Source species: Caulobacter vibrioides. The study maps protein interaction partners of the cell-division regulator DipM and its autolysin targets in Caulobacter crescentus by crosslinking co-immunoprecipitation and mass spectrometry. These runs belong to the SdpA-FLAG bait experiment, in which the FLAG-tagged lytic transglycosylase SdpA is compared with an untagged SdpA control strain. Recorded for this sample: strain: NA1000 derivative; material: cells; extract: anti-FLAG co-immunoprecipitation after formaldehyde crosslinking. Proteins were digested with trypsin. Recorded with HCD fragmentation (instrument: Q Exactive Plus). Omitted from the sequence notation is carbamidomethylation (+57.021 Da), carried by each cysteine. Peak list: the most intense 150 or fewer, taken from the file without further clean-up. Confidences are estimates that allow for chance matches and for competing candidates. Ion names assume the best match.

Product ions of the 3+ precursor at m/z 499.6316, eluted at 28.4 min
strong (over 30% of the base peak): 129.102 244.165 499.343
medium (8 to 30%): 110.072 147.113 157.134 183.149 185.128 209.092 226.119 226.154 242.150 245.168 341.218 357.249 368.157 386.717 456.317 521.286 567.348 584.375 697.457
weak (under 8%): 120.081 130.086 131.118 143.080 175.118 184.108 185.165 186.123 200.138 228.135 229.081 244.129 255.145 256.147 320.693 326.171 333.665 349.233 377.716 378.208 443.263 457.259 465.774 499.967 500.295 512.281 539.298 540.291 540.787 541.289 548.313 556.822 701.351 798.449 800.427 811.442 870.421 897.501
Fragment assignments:
ion	m/z
y1 +K	147.113
y2 +P	244.165
y3 +L	357.249
y4 +V	456.317
y5 +Q	584.375
y6 +L	697.457
y6²⁺	349.233
b2 +DK	244.129
b7	701.351
b8 +V	800.427
b9²⁺ +L	457.259
b10²⁺ +Q	521.286
y1-H2O	129.102
y1-NH3	130.086
y2-H2O	226.154
y5-NH3	567.348
b2-H2O	226.119
b5-H2O	539.298
b10-H2O²⁺	512.281
int KG	186.123
int QV-CO	200.138
int QV	228.135
int LQ	242.150
int VLQ	341.218
y2 iso1	245.168
Top hit: DKGKQGSVLQVLPK
Confidence in the match: 99%
Elemental formula: C66H117N19O20 | Monoisotopic mass: 1495.8722 Da | Precursor mass error: +0.5 ppm | Matched intensity: 58% | Bonds covered: 8 of 13 | Taxon: Caulobacter vibrioides